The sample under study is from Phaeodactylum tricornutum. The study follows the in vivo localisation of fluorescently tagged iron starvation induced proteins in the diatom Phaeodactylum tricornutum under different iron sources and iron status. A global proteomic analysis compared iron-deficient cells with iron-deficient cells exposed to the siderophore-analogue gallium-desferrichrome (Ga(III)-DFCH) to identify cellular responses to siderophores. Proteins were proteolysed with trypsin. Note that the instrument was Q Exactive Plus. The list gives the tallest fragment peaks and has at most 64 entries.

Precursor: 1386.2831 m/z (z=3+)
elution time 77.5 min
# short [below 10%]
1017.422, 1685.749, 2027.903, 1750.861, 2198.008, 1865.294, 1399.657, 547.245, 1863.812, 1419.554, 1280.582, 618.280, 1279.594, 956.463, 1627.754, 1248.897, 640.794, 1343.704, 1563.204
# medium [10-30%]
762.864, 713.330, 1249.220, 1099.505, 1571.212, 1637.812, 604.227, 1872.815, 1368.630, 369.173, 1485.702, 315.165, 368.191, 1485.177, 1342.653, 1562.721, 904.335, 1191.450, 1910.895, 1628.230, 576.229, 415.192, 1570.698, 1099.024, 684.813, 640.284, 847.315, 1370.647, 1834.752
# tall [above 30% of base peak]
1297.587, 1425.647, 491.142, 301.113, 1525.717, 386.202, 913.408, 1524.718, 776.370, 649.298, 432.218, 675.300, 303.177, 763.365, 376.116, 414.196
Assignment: AGGDLPM[Dioxidation]DDIGDATNEEVEGLDC[Carbamidomethyl]LIVGAPTWHTGADEQR
Confidence in the match: 0.35
Competing matches: none of these (0.65)
Precursor neutral mass: 4155.827 Da
Fragment annotation:
301.11 → b4
303.18 → y2
376.12 → internal PM[Dioxidation]D
386.20 → a5
414.20 → b5
415.19 → y3-17
432.22 → y3
491.14 → internal PM[Dioxidation]DD
547.25 → y4
604.23 → internal PM[Dioxidation]DDI
618.28 → y5
640.28 → y11-18^2
640.79 → y11-17^2
649.30 → y11^2
675.30 → y6
684.81 → y12^2
713.33 → y13^2
762.86 → y14^2
763.37 → y14^2 M+1
904.34 → b9
913.41 → y8
1017.42 → b10
1099.51 → y9
1279.59 → y11-18
1280.58 → y11-17
1297.59 → y11
1368.63 → y12
1425.65 → y13
1524.72 → y14
1525.72 → y14 M+1
1570.70 → y29^2
1571.21 → y29^2 M+1
1637.81 → y15
1750.86 → y16
1863.81 → y34-17^2
1910.90 → y17